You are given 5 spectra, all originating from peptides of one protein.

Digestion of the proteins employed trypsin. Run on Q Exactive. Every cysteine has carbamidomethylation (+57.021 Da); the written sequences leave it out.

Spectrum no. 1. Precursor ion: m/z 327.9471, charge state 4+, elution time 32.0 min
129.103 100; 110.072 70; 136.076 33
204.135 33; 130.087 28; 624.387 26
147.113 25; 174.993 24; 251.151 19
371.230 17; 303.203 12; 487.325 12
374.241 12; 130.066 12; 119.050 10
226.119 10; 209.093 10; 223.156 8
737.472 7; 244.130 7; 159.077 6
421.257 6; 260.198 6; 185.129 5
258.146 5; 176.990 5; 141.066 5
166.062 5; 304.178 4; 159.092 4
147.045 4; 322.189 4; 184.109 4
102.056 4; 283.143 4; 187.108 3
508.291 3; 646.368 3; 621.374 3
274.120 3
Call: ADKTGVIHLAVGK
Match probability: 0.98
Also possible: n/a
Annotation:
129.103 100 y1-H2O; 110.072 70 H immonium; 136.076 33 ?
204.135 33 y2; 130.087 28 y1-NH3; 624.387 26 y6
147.113 25 y1; 174.993 24 ?; 251.151 19 internal-IH
371.230 17 internal-TGVI; 303.203 12 y3; 487.325 12 y5
374.241 12 y4; 130.066 12 ?; 119.050 10 ?
226.119 10 ?; 209.093 10 ?; 223.156 8 internal-IH-CO
737.472 7 y7; 244.130 7 internal-DK; 159.077 6 a2
421.257 6 internal-HLAV; 260.198 6 ?; 185.129 5 internal-LA
258.146 5 internal-TGV; 176.990 5 ?; 141.066 5 ?
166.062 5 ?; 304.178 4 ?; 159.092 4 ?
147.045 4 ?; 322.189 4 internal-HLA; 184.109 4 ?
102.056 4 ?; 283.143 4 ?; 187.108 3 y2-NH3
508.291 3 ?; 646.368 3 ?; 621.374 3 ?
274.120 3 ?

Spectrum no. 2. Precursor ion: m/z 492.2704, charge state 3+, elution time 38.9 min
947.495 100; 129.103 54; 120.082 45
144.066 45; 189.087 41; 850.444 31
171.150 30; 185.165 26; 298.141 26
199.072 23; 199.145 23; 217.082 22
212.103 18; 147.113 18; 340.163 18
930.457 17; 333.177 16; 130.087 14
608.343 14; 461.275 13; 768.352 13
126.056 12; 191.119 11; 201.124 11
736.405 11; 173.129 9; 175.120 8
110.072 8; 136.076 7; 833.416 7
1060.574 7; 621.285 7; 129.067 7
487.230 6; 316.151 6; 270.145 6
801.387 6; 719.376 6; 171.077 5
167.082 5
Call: DTVVLPNQFKGEK
Match probability: 0.99
Also possible: n/a
Annotation:
947.495 100 y8; 129.103 54 y1-H2O; 120.082 45 F immonium
144.066 45 ?; 189.087 41 a2; 850.444 31 y7
171.150 30 internal-VV-CO; 185.165 26 ?; 298.141 26 b3-H2O
199.072 23 b2-H2O; 199.145 23 internal-VV; 217.082 22 b2
212.103 18 internal-PN; 147.113 18 y1; 340.163 18 internal-PNQ
930.457 17 ?; 333.177 16 y3; 130.087 14 y1-NH3
608.343 14 y5; 461.275 13 y4; 768.352 13 ?
126.056 12 ?; 191.119 11 ?; 201.124 11 internal-TV
736.405 11 y6; 173.129 9 internal-TV-CO; 175.120 8 ?
110.072 8 ?; 136.076 7 ?; 833.416 7 y7-NH3
1060.574 7 y9; 621.285 7 ?; 129.067 7 ?
487.230 6 internal-PNQF; 316.151 6 b3; 270.145 6 ?
801.387 6 ?; 719.376 6 y6-NH3; 171.077 5 ?
167.082 5 ?

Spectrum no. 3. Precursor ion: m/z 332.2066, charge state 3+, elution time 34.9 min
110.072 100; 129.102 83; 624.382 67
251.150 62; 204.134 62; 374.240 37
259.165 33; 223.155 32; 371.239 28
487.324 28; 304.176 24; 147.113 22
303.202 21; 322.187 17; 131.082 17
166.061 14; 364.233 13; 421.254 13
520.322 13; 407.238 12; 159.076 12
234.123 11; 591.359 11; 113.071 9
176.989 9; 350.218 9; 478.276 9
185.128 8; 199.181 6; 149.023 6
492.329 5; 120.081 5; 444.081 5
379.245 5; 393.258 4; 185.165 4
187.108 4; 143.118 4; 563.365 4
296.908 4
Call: TGVIHLAVGK
Match probability: 0.95
Also possible: n/a
Annotation:
110.072 100 H immonium; 129.102 83 y1-H2O; 624.382 67 y6
251.150 62 internal-IH; 204.134 62 y2; 374.240 37 y4
259.165 33 ?; 223.155 32 internal-IH-CO; 371.239 28 ?
487.324 28 y5; 304.176 24 ?; 147.113 22 y1
303.202 21 y3; 322.187 17 internal-HLA; 131.082 17 a2
166.061 14 ?; 364.233 13 internal-IHL; 421.254 13 internal-HLAV
520.322 13 ?; 407.238 12 internal-GVIH; 159.076 12 b2
234.123 11 ?; 591.359 11 ?; 113.071 9 ?
176.989 9 ?; 350.218 9 internal-VIH; 478.276 9 ?
185.128 8 internal-LA; 199.181 6 ?; 149.023 6 ?
492.329 5 ?; 120.081 5 ?; 444.081 5 ?
379.245 5 ?; 393.258 4 ?; 185.165 4 ?
187.108 4 y2-NH3; 143.118 4 ?; 563.365 4 ?
296.908 4 ?

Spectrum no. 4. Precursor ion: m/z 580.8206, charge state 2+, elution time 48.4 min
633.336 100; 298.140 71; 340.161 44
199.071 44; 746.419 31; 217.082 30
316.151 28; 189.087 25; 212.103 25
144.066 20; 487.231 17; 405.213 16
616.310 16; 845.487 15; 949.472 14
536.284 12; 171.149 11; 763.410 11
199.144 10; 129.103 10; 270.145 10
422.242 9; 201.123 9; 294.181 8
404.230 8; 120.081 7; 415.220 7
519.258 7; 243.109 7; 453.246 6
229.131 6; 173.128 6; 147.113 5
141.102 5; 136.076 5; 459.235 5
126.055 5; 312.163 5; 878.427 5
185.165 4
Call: DTVVLPNQFK
Match probability: 0.99
Also possible: n/a
Annotation:
633.336 100 y5; 298.140 71 b3-H2O; 340.161 44 internal-PNQ
199.071 44 b2-H2O; 746.419 31 y6; 217.082 30 b2
316.151 28 b3; 189.087 25 a2; 212.103 25 internal-PN
144.066 20 ?; 487.231 17 internal-PNQF; 405.213 16 y3-NH3
616.310 16 y5-NH3; 845.487 15 y7; 949.472 14 ?
536.284 12 y4; 171.149 11 internal-VV-CO; 763.410 11 ?
199.144 10 internal-VV; 129.103 10 y1-H2O; 270.145 10 ?
422.242 9 y3; 201.123 9 internal-TV; 294.181 8 y2
404.230 8 y3-H2O; 120.081 7 F immonium; 415.220 7 b4
519.258 7 y4-NH3; 243.109 7 internal-NQ; 453.246 6 internal-LPNQ
229.131 6 ?; 173.128 6 internal-TV-CO; 147.113 5 y1
141.102 5 ?; 136.076 5 ?; 459.235 5 ?
126.055 5 ?; 312.163 5 ?; 878.427 5 ?
185.165 4 ?

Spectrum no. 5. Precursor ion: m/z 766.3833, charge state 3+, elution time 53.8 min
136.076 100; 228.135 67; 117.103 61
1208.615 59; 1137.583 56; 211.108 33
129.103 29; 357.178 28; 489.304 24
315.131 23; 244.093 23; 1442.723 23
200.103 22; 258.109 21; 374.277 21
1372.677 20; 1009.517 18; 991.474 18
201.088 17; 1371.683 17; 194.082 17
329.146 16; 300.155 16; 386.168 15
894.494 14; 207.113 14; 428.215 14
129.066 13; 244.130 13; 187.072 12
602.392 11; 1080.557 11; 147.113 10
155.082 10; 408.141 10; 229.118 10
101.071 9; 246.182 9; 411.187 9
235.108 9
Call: VQEALDAGAAYAGADEYIDKVK
Match probability: 0.99
Also possible: n/a
Annotation:
136.076 100 Y immonium; 228.135 67 b2; 117.103 61 ?
1208.615 59 y11; 1137.583 56 y10; 211.108 33 b2-NH3
129.103 29 y1-H2O; 357.178 28 b3; 489.304 24 y4
315.131 23 internal-DAGA; 244.093 23 internal-DAG; 1442.723 23 y13
200.103 22 internal-AGA; 258.109 21 internal-QE; 374.277 21 y3
1372.677 20 y12 isotope; 1009.517 18 y8; 991.474 18 ?
201.088 17 internal-EA; 1371.683 17 y12; 194.082 17 ?
329.146 16 internal-QEA; 300.155 16 internal-ALD; 386.168 15 ?
894.494 14 y7; 207.113 14 internal-AY-CO; 428.215 14 b4
129.066 13 internal-AG; 244.130 13 internal-DK; 187.072 12 internal-DA
602.392 11 y5; 1080.557 11 y9; 147.113 10 y1
155.082 10 ?; 408.141 10 internal-DEY; 229.118 10 internal-LD
101.071 9 Q immonium; 246.182 9 y2; 411.187 9 b4-NH3
235.108 9 internal-AY

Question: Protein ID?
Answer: Large ribosomal subunit protein uL1 (rplA, A0A0B7GTZ5, Treponema phagedenis).

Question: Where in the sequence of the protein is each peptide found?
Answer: DTVVLPNQFK (57-66), DTVVLPNQFKGEK (57-69), VQEALDAGAAYAGADEYIDKVK (80-101), ADKTGVIHLAVGK (161-173), TGVIHLAVGK (164-173).

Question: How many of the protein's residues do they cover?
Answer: They account for 48 of the protein's 226 residues (21%).